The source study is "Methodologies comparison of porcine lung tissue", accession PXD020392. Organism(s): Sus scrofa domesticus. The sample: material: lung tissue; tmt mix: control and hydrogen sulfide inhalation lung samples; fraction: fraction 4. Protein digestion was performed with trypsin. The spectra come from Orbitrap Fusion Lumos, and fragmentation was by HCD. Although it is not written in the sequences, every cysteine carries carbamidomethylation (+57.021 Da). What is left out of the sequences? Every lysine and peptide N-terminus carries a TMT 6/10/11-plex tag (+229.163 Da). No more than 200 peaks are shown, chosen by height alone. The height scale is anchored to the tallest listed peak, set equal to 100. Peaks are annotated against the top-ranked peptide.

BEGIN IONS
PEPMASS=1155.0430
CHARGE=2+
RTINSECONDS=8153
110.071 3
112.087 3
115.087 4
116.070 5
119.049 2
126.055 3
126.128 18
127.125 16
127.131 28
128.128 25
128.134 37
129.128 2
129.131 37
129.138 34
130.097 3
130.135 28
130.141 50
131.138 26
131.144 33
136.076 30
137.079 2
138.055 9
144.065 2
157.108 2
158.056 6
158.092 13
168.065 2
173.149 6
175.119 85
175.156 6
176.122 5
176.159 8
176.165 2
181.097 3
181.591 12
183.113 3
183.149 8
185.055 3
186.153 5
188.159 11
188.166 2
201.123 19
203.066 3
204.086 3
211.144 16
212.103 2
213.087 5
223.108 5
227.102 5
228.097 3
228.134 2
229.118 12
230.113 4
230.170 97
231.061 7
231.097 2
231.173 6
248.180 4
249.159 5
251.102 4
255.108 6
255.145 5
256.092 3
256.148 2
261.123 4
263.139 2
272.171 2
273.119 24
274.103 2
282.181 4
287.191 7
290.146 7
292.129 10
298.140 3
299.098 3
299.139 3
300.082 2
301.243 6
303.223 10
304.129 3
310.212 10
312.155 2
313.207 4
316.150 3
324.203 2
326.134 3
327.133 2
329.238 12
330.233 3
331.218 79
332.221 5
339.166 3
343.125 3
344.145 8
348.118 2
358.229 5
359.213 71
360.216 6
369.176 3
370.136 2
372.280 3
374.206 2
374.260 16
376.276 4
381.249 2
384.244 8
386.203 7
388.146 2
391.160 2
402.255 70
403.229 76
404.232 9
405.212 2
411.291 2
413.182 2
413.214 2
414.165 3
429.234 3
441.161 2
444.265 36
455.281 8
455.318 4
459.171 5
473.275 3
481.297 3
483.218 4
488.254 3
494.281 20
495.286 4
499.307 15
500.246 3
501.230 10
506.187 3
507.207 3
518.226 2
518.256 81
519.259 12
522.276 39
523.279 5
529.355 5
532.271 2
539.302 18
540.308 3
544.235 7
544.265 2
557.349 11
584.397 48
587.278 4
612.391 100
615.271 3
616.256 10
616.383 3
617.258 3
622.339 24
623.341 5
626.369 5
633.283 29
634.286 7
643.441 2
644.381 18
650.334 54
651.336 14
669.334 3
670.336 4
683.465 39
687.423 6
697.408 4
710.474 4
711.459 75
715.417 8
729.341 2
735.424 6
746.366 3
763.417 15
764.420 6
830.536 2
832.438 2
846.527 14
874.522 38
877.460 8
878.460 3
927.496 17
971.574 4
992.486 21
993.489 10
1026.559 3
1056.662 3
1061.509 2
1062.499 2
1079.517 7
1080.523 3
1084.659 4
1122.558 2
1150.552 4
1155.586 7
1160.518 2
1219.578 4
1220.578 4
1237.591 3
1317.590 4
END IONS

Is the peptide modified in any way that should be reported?
Yes. Mods: deamidation on N13.

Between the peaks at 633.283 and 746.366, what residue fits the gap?
A difference of 113.083 is observed; it matches leucine or isoleucine (L/I), residue mass 113.084.

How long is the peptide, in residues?
Residue count: 17.

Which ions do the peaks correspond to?
Imm-R-NH3 (112.087) | reporter ion (126.128) | reporter ion (127.125) | reporter ion (127.131) | reporter ion (128.128) | reporter ion (128.134) | reporter ion (129.128) | reporter ion (129.131) | reporter ion (129.138) | reporter ion (130.135) | reporter ion (130.141) | reporter ion (131.138) | reporter ion (131.144) | Imm-Y (136.076) | Imm-Y iso1 (137.079) | y1-H2O (157.108) | y1-NH3 (158.092) | y1 (175.119) | y1 iso1 (176.122) | internal DS-H2O (185.055) | internal LN[Deamidated]-CO (201.123) | internal DS (203.066) | internal SY-CO (223.108) | internal LN (228.134) | internal LN[Deamidated] (229.118) | cleaved tag (230.170) | internal N[Deamidated]D (231.061) | cleaved tag iso1 (231.173) | internal SY (251.102) | internal DSA-H2O (256.092) | y2-NH3 (273.119) | internal DSA (274.103) | y2 (290.146) | internal YQ (292.129) | internal YY-CO (299.139) | internal YY (327.133) | a1 (331.218) | a1 iso1 (332.221) | internal LN[Deamidated]D (344.145) | b1 (359.213) | b1 iso1 (360.216) | y3-NH3 (386.203) | internal NDSA (388.146) | y3 (403.229) | y3 iso1 (404.232) | internal YQL (405.212) | internal SYY (414.165) | internal N[Deamidated]DLD (459.171) | a2 (494.281) | a2 iso1 (495.286) | y4-H2O (500.246) | y4-NH3 (501.230) | internal YLN[Deamidated]D (507.207) | y4 (518.256) | internal YQLN (519.259) | b2 (522.276) | b2 iso1 (523.279) | y5-H2O (615.271) | y5-NH3 (616.256) | y5-NH3 iso1 (617.258) | a3 (622.339) | a3 iso1 (623.341) | y5 (633.283) | y5 iso1 (634.286) | b3 (650.334) | b3 iso1 (651.336) | y6-NH3 (729.341) | a4 (735.424) | y6 (746.366) | b4 (763.417) | b4 iso1 (764.420) | b5 (877.460) | b5 iso1 (878.460) | b6 (992.486) | b6 iso1 (993.489) | b7-H2O (1061.509) | b7-NH3 (1062.499) | b7 (1079.517) | b7 iso1 (1080.523) | a8 (1122.558) | b8 (1150.552) | b9-H2O (1219.578) | b9-H2O iso1 (1220.578) | b9 (1237.591) | y11 (1317.590)

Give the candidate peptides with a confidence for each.
EYQLNDSASYYLN[Deamidated]DLDR, confident, 99%